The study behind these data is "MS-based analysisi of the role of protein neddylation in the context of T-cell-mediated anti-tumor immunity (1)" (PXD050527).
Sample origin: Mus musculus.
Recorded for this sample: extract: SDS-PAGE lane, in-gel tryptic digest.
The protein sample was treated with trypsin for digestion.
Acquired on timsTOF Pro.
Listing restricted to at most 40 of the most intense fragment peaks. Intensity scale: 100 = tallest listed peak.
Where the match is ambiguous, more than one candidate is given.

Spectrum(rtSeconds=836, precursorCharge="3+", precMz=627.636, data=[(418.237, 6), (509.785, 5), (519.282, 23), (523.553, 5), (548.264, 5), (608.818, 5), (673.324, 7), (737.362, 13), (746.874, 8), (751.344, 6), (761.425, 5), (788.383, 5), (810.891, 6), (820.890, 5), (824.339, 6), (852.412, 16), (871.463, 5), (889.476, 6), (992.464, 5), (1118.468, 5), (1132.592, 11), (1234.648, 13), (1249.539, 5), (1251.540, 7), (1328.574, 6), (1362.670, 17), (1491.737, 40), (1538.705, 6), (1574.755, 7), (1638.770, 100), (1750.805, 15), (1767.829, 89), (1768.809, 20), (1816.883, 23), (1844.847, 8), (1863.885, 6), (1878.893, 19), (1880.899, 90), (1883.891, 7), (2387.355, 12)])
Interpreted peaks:
* 418.237 = y4
* 519.282 = y5
* 608.818 = y11-17^2+
* 673.324 = y12-17^2+
* 737.362 = y13-18^2+
* 810.891 = y14-18^2+
* 871.463 = y8-18
* 889.476 = y8
* 1132.592 = y10
* 1249.539 = b10
* 1362.670 = y12
* 1491.737 = y13
* 1638.770 = y14
* 1750.805 = y15-17
* 1767.829 = y15
* 1880.899 = precursor
Top hit: IEM(+15.99)EETDKEQLTAEAK [very high]
Formula: C77H129N19O33S
Explained intensity: 68%
Cleavages seen: 9 of 15
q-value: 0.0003
Protein match: TNFAIP3-interacting protein 1 (Tnip1, Q9WUU8)
Neutral mass: 1879.886 Da
Residues the ladder does not order: E5-T6, D7-K8, E9-Q10, A13-K16